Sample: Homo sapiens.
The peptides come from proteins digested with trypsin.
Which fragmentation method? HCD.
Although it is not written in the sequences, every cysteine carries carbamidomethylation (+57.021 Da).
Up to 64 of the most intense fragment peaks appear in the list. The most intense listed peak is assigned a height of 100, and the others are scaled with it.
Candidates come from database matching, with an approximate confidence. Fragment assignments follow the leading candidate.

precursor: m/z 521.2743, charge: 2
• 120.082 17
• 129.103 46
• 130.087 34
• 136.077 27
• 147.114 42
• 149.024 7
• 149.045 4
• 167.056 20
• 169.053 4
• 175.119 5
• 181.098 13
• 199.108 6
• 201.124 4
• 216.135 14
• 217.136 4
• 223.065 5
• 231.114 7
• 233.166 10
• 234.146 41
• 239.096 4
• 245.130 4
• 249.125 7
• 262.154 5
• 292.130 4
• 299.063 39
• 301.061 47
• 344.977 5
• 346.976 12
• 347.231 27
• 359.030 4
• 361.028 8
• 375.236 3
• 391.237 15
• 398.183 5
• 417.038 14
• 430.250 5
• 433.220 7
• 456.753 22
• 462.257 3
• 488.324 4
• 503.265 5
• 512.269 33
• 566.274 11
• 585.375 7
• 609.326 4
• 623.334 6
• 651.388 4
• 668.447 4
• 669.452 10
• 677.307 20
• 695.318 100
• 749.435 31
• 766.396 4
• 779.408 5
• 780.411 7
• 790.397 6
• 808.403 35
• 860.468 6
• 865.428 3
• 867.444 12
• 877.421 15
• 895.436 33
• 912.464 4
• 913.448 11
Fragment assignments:
147.114 → y1 +K
234.146 → y2 +S
347.231 → y3 +L
462.257 → y4 +D
609.326 → y5 +F
456.753 → y7++ +FR
433.220 → b3 +EFR
695.318 → b5 +FD
808.403 → b6 +L
895.436 → b7 +S
129.103 → y1-H2O
130.087 → y1-NH3
216.135 → y2-H2O
677.307 → b5-H2O
790.397 → b6-H2O
877.421 → b7-H2O
249.125 → a2
780.411 → a6
867.444 → a7
512.269 → precursor-H2O++
201.124 → int(LS)
566.274 → int(FRFD)
120.082 → immonium F
Candidates, best first: {"EFRFDLSK": "99%"}
Molecular formula: C48H72N12O14
Precursor mass error: +4.7 ppm
Protein match: Bone morphogenetic protein 7 (BMP7, P18075)
Location: 155-162
Precursor neutral mass: 1040.534 Da